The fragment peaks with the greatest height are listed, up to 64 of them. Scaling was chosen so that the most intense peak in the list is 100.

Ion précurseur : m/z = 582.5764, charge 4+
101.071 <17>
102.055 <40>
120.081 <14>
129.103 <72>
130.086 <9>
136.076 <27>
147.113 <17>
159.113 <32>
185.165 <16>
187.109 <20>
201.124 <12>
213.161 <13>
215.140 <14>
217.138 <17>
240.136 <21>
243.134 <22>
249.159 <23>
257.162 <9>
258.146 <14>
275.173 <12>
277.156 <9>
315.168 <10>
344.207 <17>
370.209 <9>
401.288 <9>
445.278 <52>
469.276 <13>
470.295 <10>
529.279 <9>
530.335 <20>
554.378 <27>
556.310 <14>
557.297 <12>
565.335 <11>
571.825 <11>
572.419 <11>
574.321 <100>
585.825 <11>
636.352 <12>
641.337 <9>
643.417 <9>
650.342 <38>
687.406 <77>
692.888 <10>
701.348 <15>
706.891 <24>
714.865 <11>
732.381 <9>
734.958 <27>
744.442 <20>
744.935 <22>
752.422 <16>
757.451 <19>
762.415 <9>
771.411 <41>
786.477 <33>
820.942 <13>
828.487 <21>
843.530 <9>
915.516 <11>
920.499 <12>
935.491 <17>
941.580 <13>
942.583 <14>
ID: SVQKEEKDLLELEVIEGLQK
ID confidence: 0.99
PTMs: none; Error: +5.7 ppm; Share of listed intensity explained: 63%; Cleavages seen: 14 of 19; Species: Methanococcus maripaludis; Neutral mass: 2326.276 Da; Order taken from the database: S1-V2, K4-E6, D8-L9, G17-L18
Peak assignments: 101.07 = immonium Q; 102.06 = immonium E; 129.10 = y1-H2O; 130.09 = y1-NH3; 147.11 = y1; 159.11 = a2; 185.17 = VI-CO internal; 187.11 = b2; 213.16 = VI internal; 215.14 = LE-CO internal; 243.13 = LE internal; 257.16 = y2-H2O; 258.15 = y2-NH3; 275.17 = y2; 277.16 = b7³⁺; 315.17 = b3; 344.21 = y6²⁺; 445.28 = y4; 470.30 = KDLL internal; 529.28 = b9²⁺; 556.31 = y5-H2O; 557.30 = y5-NH3; 574.32 = y5; 585.83 = b10²⁺; 641.34 = b11-H2O²⁺; 650.34 = b11²⁺; 687.41 = y6; 701.35 = b6; 706.89 = b12²⁺; 771.41 = b13²⁺; 786.48 = y7; 820.94 = b14²⁺; 915.52 = y8
Further peaks fit a co-eluting peptide: EKFGDKVIANLELLR, charge 3, m/z 582.34; its peaks: 401.29 = y3; 530.34 = y4; 643.42 = y5; 941.58 = y8

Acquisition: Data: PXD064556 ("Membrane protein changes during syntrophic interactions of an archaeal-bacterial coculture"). Species listed for the study: Nitratidesulfovibrio vulgaris str. Hildenborough and Methanococcus maripaludis S2. Conditions of this sample: treatment: monoculture; material: whole cells; medium: CCMA medium, anaerobic, 37 °C; time: stationary phase. The protein sample was treated with trypsin for digestion. Mass spectrometer Orbitrap Exploris 480, fragmentation HCD.